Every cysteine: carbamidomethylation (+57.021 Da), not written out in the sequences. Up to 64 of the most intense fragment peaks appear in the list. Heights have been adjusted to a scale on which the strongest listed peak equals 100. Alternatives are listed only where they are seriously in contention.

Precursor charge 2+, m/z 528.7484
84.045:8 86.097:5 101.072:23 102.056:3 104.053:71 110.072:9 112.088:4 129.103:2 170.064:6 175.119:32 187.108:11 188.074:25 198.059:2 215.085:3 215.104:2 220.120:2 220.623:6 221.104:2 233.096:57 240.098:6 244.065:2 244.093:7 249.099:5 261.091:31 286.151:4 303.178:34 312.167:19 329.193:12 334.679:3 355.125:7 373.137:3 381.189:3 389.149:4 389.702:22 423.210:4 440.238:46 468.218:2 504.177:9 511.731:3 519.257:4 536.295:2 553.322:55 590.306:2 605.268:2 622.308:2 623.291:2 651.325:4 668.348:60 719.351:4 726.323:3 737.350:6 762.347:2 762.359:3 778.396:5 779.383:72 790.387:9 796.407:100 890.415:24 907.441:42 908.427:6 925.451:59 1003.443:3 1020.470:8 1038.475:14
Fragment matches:
y(1)+ +R 175.12
y(2)+ +Q 303.18
y(3)+ +H 440.24
y(4)+ +L 553.32
y(5)+ +D 668.35
y(5)++ 334.68
y(6)+ +Q 796.41
y(7)+ +E 925.45
b(2)+ +ME 261.09
b(3)+ +Q 389.15
b(4)+ +D 504.18
y(2)-NH3+ 286.15
y(3)-NH3+ 423.21
y(4)-NH3+ 536.30
y(5)-NH3+ 651.33
y(6)-H2O+ 778.40
y(6)-NH3+ 779.38
y(6)-H2O++ 389.70
y(7)-H2O+ 907.44
y(7)-NH3+ 908.43
a(2)+ 233.10
int QD 244.09
int EQD-H2O 355.13
int EQD 373.14
imm(E-H2O) 84.05
imm(L/I) 86.10
imm(Q) 101.07
imm(E) 102.06
imm(M) 104.05
imm(H) 110.07
imm(R-NH3) 112.09
Potential peptides:
  MEQDLHQR (0.99)
PTMs: none
Theoretical neutral mass: 1055.4818 Da
Mass error: +0.4 ppm
Bond coverage: 7 of 7

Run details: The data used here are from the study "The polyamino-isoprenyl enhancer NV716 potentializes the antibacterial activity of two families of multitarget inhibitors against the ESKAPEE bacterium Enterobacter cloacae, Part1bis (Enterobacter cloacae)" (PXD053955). The sample derives from Enterobacter cloacae. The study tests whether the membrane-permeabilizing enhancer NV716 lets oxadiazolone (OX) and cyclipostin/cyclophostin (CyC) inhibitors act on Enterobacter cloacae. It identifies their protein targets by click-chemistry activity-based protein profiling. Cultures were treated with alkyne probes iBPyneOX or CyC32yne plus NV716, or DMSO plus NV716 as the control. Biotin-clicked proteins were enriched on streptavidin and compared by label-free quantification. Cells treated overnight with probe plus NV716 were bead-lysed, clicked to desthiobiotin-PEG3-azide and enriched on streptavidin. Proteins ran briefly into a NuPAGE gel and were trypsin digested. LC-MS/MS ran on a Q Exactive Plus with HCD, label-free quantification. Sample conditions: strain: ATCC 23355; material: cell lysate; extract: streptavidin enrichment of click-labelled proteins. Peptides were produced with trypsin as the protease. The instrument in this experiment was Q Exactive Plus. Fragment m/z values are singly charged equivalents where a charge could be assigned, and as recorded otherwise.